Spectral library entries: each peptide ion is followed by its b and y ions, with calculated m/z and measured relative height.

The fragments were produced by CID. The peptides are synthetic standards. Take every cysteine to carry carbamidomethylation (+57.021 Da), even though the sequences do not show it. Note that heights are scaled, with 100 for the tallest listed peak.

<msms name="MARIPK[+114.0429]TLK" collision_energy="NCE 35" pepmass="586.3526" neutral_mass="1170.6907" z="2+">
<ms2>
  <p mz="1025.592" intensity="100" label="b8"/>
  <p mz="472.270" intensity="62" label="b4"/>
  <p mz="700.435" intensity="54" label="y5"/>
  <p mz="811.461" intensity="43" label="b6"/>
  <p mz="912.508" intensity="40" label="b7"/>
  <p mz="359.186" intensity="39" label="b3"/>
  <p mz="513.300" intensity="33" label="b8++"/>
  <p mz="520.832" intensity="33" label="y8++"/>
  <p mz="569.323" intensity="32" label="b5"/>
  <p mz="456.758" intensity="29" label="b7++"/>
  <p mz="813.519" intensity="20" label="y6"/>
  <p mz="361.245" intensity="19" label="y3"/>
  <p mz="485.314" intensity="16" label="y7++"/>
  <p mz="260.197" intensity="13" label="y2"/>
  <p mz="406.234" intensity="5" label="b6++"/>
  <p mz="203.085" intensity="4" label="b2"/>
  <p mz="603.382" intensity="4" label="y4"/>
  <p mz="969.620" intensity="4" label="y7"/>
  <p mz="285.165" intensity="2" label="b5++"/>
  <p mz="350.721" intensity="2" label="y5++"/>
  <p mz="407.263" intensity="2" label="y6++"/>
  <p mz="1040.657" intensity="2" label="y8"/>
  <p mz="236.639" intensity="1" label="b4++"/>
</ms2>
</msms>

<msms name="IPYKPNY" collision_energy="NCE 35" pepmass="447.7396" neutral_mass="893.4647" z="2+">
<ms2>
  <p mz="391.198" intensity="100" label="y6++"/>
  <p mz="781.388" intensity="16" label="y6"/>
  <p mz="684.335" intensity="15" label="y5"/>
  <p mz="211.144" intensity="4" label="b2"/>
  <p mz="182.081" intensity="2" label="y1"/>
  <p mz="393.177" intensity="2" label="y3"/>
  <p mz="713.398" intensity="2" label="b6"/>
  <p mz="521.272" intensity="1" label="y4"/>
</ms2>
</msms>

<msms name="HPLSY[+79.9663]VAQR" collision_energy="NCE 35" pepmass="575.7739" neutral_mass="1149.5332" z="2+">
<ms2>
  <p mz="916.429" intensity="100" label="y7"/>
  <p mz="507.244" intensity="83" label="y8++"/>
  <p mz="235.119" intensity="56" label="b2"/>
  <p mz="803.345" intensity="17" label="y6"/>
  <p mz="473.283" intensity="14" label="y4"/>
  <p mz="678.265" intensity="13" label="b5"/>
  <p mz="1013.482" intensity="9" label="y8"/>
  <p mz="175.119" intensity="5" label="y1"/>
  <p mz="303.178" intensity="5" label="y2"/>
  <p mz="458.718" intensity="4" label="y7++"/>
  <p mz="976.429" intensity="4" label="b8"/>
  <p mz="348.203" intensity="3" label="b3"/>
  <p mz="374.215" intensity="3" label="y3"/>
  <p mz="435.235" intensity="3" label="b4"/>
  <p mz="716.313" intensity="3" label="y5"/>
  <p mz="848.370" intensity="3" label="b7"/>
  <p mz="488.718" intensity="2" label="b8++"/>
  <p mz="777.333" intensity="2" label="b6"/>
  <p mz="402.176" intensity="1" label="y6++"/>
</ms2>
</msms>

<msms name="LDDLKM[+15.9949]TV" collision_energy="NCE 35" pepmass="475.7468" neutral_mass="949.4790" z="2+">
<ms2>
  <p mz="457.229" intensity="100" label="b4"/>
  <p mz="417.207" intensity="38" label="b7++"/>
  <p mz="722.375" intensity="33" label="y6"/>
  <p mz="229.118" intensity="24" label="b2"/>
  <p mz="494.264" intensity="18" label="y4"/>
  <p mz="344.145" intensity="11" label="b3"/>
  <p mz="833.407" intensity="10" label="b7"/>
  <p mz="419.205" intensity="7" label="y7++"/>
  <p mz="607.348" intensity="7" label="y5"/>
  <p mz="837.402" intensity="6" label="y7"/>
  <p mz="361.691" intensity="5" label="y6++"/>
  <p mz="732.360" intensity="5" label="b6"/>
  <p mz="219.134" intensity="3" label="y2"/>
  <p mz="366.169" intensity="3" label="y3"/>
  <p mz="304.178" intensity="2" label="y5++"/>
  <p mz="585.324" intensity="1" label="b5"/>
</ms2>
</msms>

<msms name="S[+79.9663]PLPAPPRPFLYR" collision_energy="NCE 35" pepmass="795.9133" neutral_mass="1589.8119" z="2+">
<ms2>
  <p mz="712.414" intensity="100" label="y12++"/>
  <p mz="663.888" intensity="35" label="y11++"/>
  <p mz="607.346" intensity="20" label="y10++"/>
  <p mz="523.301" intensity="5" label="y8++"/>
  <p mz="598.335" intensity="2" label="y4"/>
  <p mz="1045.594" intensity="2" label="y8"/>
  <p mz="695.388" intensity="1" label="y5"/>
</ms2>
</msms>